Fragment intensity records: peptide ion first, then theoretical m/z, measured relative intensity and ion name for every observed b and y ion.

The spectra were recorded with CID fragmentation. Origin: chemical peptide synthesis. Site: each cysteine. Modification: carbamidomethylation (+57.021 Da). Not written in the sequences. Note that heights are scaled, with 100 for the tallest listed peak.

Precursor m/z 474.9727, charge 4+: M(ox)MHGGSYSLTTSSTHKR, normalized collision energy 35
147.429 1 y3^3
152.111 1 y2^2
175.119 2 y1
181.112 1 y4^3
208.575 1 b3^2
210.122 1 y5^3
237.085 1 b4^2
239.133 1 y6^3
265.596 1 b5^2
271.164 1 y4^2
272.816 1 y7^3
279.083 1 b2
303.214 1 y2
306.498 2 y8^3
309.112 1 b6^2
314.680 1 y5^2
344.193 5 y9^3
358.196 5 y6^2
373.204 5 y10^3
390.644 8 b7^2
408.720 18 y7^2
416.142 5 b3
427.558 5 y11^3
434.160 9 b8^2
440.273 4 y3
459.244 100 y8^2
473.164 1 b4
490.702 4 b9^2
515.786 22 y9^2
530.185 2 b5
532.226 5 b15^3
540.269 6 y15^3
541.226 8 b10^2
541.320 8 y4
559.302 29 y10^2
583.949 5 y16^3
591.750 4 b11^2
617.217 4 b6
628.353 1 y5
635.266 2 b12^2
640.833 3 y11^2
678.782 1 b13^2
715.385 1 y6
729.305 1 b14^2
741.371 1 y14^2
780.280 5 b7
797.835 1 b15^2
816.432 1 y7
861.882 1 b16^2
867.312 5 b8
917.480 1 y8
980.396 1 b9

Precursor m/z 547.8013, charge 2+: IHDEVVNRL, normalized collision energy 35
248.114 1 b4^2
251.150 42 b2
251.161 42 y4^2
288.203 1 y2
347.182 1 b6^2
365.216 1 y6^2
366.177 11 b3
402.246 9 y3
404.203 1 b7^2
422.730 1 y7^2
482.254 22 b8^2
491.259 100 y8^2
495.220 7 b4
501.314 18 y4
594.288 10 b5
600.383 12 y5
693.357 5 b6
729.425 20 y6
807.400 1 b7
844.452 92 y7
963.501 1 b8
981.511 1 y8

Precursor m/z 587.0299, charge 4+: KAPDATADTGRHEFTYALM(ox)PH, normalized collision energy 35
200.139 3 b2
242.132 1 b5^2
253.130 18 y2
257.128 3 y4^2
292.647 3 y5^2
292.656 3 b6^2
297.192 1 b3
328.174 1 b7^2
362.184 1 b11^3
374.178 6 y6^2
400.165 6 y3
412.219 4 b4
421.194 1 y10^3
424.702 6 y7^2
436.211 7 b9^2
450.885 14 b13^3
464.722 3 b10^2
473.228 5 y11^3
483.256 3 b5
492.235 3 y12^3
498.236 5 y8^2
499.908 27 b14^3
513.249 31 y4
525.917 38 y13^3
533.590 39 b15^3
542.773 9 b11^2
564.260 13 y14^3
611.624 44 b17^3
621.621 5 y16^3
631.287 7 y10^2
645.300 10 y17^3
649.318 13 b18^3
655.341 5 b7
675.823 14 b13^2
683.643 5 y18^3
698.330 23 b19^3
709.338 6 y11^2
715.993 100 y19^3
730.681 14 b20^3
737.848 8 y12^2
739.672 84 y20^3
747.349 25 y6
749.358 29 b14^2
770.368 17 b8
788.372 10 y13^2
799.882 21 b15^2
848.397 14 y7
871.416 2 b9
881.404 12 y15^2
881.413 12 b16^2
916.932 4 b17^2
928.437 2 b10
931.928 2 y16^2
967.447 2 y17^2
973.474 4 b18^2
995.466 2 y8
1024.960 2 y18^2
1073.487 1 y19^2
1095.518 1 b20^2
1124.508 1 y9
1261.567 1 y10

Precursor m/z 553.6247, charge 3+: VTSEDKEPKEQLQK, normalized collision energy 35
201.123 5 b2
275.171 1 y2
288.155 1 b3
323.182 1 y5^2
387.229 1 y6^2
388.255 1 y3
395.185 1 b7^2
417.198 1 b4
435.756 30 y7^2
500.277 1 y8^2
507.759 1 b9^2
516.314 2 y4
532.225 6 b5
572.280 1 b10^2
621.838 7 y10^2
636.309 1 b11^2
645.357 4 y5
660.320 2 b6
686.359 3 y11^2
692.851 1 b12^2
729.875 100 y12^2
756.881 3 b13^2
773.452 1 y6
780.399 36 y13^2
789.362 12 b7
870.504 6 y7
886.415 1 b8
999.547 1 y8
1014.510 1 b9
1127.642 1 y9
1143.553 1 b10
1242.669 1 y10
1271.611 1 b11

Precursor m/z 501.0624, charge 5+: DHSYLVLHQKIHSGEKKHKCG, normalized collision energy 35
167.746 1 y4^3
170.566 1 b3^2
236.070 21 y2
251.116 28 y4^2
252.098 4 b4^2
253.093 46 b2
253.143 46 y6^3
296.157 1 y7^3
308.640 1 b5^2
315.163 14 y5^2
315.164 14 y8^3
322.500 10 b8^3
340.125 5 b3
344.175 5 y9^3
358.174 2 b6^2
364.165 18 y3
365.186 5 b9^3
379.211 43 y6^2
407.884 2 b10^3
414.716 11 b7^2
427.556 16 y11^3
445.579 6 b11^3
470.254 5 y12^3
472.243 30 y8^2
483.246 42 b8^2
501.224 2 y4
503.188 1 b4
512.940 12 y13^3
515.759 26 y9^2
520.276 6 b13^3
539.283 7 b14^3
547.275 12 b9^2
582.297 53 b15^3
584.288 33 y10^2
596.321 100 y15^3
611.322 13 b10^2
616.273 31 b5
624.995 20 b16^3
629.319 64 y5
629.344 64 y16^3
640.830 6 y11^2
667.039 67 y17^3
667.694 55 b17^3
667.864 55 b11^2
704.878 10 y12^2
713.380 5 b18^3
715.341 32 b6
721.393 6 y18^3
736.394 3 b12^2
750.404 3 y19^3
757.414 2 y6
768.907 15 y13^2
808.421 1 b14^2
809.422 1 b20^3
828.425 12 b7
837.436 4 y14^2
872.942 2 b15^2
886.456 1 y7
893.978 1 y15^2
936.989 1 b16^2
943.478 1 y8
943.513 1 y16^2
965.484 1 b8
1030.510 1 y9
1093.542 1 b9
1133.614 1 b19^2
1167.569 1 y10
1221.637 1 b10

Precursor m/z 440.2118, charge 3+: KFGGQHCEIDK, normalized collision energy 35
147.113 3 y1
167.100 1 b3^2
252.637 1 y4^2
262.140 2 y2
276.171 4 b2
328.169 3 b6^2
332.652 2 y5^2
333.192 2 b3
375.224 2 y3
390.214 2 b4
401.182 4 y6^2
408.185 3 b7^2
465.211 2 y7^2
472.706 4 b8^2
493.722 2 y8^2
504.266 3 y4
518.272 2 b5
522.232 17 y9^2
529.248 4 b9^2
586.761 28 b10^2
595.767 100 y10^2
655.331 1 b6
664.297 8 y5
801.356 2 y6
815.362 1 b7
929.415 1 y7
944.404 1 b8
986.436 1 y8

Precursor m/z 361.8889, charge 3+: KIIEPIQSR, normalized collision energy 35
131.579 1 y2^2
175.119 1 y1
178.139 1 b3^2
195.608 7 y3^2
242.186 2 b2
242.660 2 b4^2
252.150 1 y4^2
262.151 12 y2
291.186 8 b5^2
300.677 14 y5^2
347.729 62 b6^2
355.270 4 b3
365.198 1 y6^2
390.210 100 y3
411.758 10 b7^2
421.740 1 y7^2
455.274 1 b8^2
478.282 1 y8^2
484.313 11 b4
503.294 2 y4
581.366 32 b5
600.346 2 y5
694.450 4 b6
729.389 1 y6

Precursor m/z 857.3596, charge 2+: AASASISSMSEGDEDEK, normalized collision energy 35
276.155 3 y2
301.151 1 b4
388.183 2 b5
391.182 6 y3
454.678 1 y8^2
501.267 6 b6
520.198 8 y9^2
520.225 8 y4
563.714 1 y10^2
588.299 5 b7
607.230 1 y11^2
635.252 8 y5
663.772 1 y12^2
675.331 3 b8
692.273 40 y6
707.288 1 y13^2
742.807 3 y14^2
786.323 12 y15^2
806.371 7 b9
821.316 26 y7
893.403 3 b10
908.348 74 y8
1022.446 7 b11
1039.388 32 y9
1079.467 3 b12
1126.421 52 y10
1194.494 7 b13
1213.453 100 y11
1323.537 6 b14
1326.537 17 y12
1413.569 17 y13
1438.564 7 b15
1484.606 2 y14
1567.606 5 b16
1571.638 1 y15

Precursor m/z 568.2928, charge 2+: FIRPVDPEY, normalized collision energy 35
182.081 17 y1
261.160 33 b2
311.124 2 y2
408.177 67 y3
413.235 7 b7^2
417.261 44 b3
438.217 7 y7^2
477.756 100 b8^2
494.759 5 y8^2
514.314 1 b4
523.203 14 y4
613.382 19 b5
622.272 1 y5
719.325 38 y6
728.409 91 b6
825.462 6 b7
875.426 62 y7
954.504 71 b8
988.510 2 y8